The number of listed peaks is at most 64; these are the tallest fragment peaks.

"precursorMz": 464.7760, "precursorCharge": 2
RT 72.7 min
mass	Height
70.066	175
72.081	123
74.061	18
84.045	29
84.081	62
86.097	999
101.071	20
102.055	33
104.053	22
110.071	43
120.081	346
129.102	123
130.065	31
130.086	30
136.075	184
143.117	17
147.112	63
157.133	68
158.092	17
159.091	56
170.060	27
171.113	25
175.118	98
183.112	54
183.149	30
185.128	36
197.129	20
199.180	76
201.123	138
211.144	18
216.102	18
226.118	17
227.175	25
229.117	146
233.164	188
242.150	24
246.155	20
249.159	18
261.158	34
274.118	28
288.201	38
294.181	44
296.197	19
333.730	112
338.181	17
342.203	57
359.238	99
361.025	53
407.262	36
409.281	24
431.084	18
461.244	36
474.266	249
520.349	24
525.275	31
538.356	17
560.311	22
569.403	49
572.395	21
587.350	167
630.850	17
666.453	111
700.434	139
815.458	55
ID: LDLIDIAR, probability 99%
Chemical formula: C41H73N11O13 | Precursor mass error: -1.6 ppm | Matched intensity: 49% | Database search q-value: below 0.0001 | From protein: Glycosyl transferase CAP10 domain-containing protein (A0A7M7GDG1) | Residues: 324-331 | Organism: Nasonia vitripennis | Neutral mass: 927.537 Da
Explained peaks: 86.097 imm(L/I), 474.266 y4, 587.350 y5, 229.117 b2, 700.434 y6, 201.123 a2, 359.238 y3, 175.118 y1, 199.180 LI-CO internal, 157.133 IA-CO internal, 342.203 b3, 815.458 y7, 294.181 y5²⁺, 185.128 IA internal, 227.175 LI internal, 246.155 y2, 158.092 y1-NH3

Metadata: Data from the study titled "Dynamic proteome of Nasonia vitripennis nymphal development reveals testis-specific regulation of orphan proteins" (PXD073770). Sample origin: Nasonia vitripennis. The peptides result from digestion with trypsin. Acquired on Q Exactive HF.